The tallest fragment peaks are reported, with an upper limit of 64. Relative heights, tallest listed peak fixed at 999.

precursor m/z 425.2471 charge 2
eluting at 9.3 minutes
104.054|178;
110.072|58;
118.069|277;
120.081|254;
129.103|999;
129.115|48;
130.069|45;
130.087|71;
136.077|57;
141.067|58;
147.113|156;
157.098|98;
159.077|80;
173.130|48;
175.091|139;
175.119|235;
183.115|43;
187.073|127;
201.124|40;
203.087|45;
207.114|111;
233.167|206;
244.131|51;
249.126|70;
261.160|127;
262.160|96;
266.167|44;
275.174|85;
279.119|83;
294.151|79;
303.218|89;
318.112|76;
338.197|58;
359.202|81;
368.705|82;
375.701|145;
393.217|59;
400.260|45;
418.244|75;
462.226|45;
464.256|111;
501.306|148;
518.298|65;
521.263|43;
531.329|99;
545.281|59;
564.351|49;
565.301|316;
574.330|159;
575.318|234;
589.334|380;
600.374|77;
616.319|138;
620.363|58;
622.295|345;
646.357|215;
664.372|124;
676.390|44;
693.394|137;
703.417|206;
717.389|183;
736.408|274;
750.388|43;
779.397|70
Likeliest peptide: IFADKAGK
Conf.: 99%
Next best: none found
Mods: none
Formula: C39H64N10O11
Matched intensity: 38%
Cleavages seen: 6 of 7
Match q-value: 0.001
Observed mass: 848.480 Da
Order not shown by the fragments: D4-K5
Peak annotations:
imm. F	120.081
y1-H2O	129.103
y1-NH3	130.087
y1	147.113
a2	233.167
b2	261.160
y3	275.174
y7^2+	368.705
y5	518.298
b5	575.318
y6	589.334
b6	646.357
y7	736.408

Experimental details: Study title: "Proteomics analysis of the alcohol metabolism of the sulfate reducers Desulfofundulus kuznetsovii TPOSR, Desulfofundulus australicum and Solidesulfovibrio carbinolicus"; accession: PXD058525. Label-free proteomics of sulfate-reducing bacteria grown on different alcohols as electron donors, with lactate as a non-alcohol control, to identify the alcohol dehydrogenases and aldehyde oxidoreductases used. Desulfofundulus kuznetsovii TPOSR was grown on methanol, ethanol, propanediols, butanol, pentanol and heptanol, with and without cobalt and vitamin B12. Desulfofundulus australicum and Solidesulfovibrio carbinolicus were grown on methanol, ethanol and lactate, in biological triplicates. The sample: material: cells; genotype: wild type; treatment: electron donor: methanol; dose: 20 mM; medium: sulfate basal medium with cobalt and vitamin B12; time: mid-exponential phase. Digestion was done with trypsin. The fragmentation method was HCD, and the measurements were made on Orbitrap Exploris 480.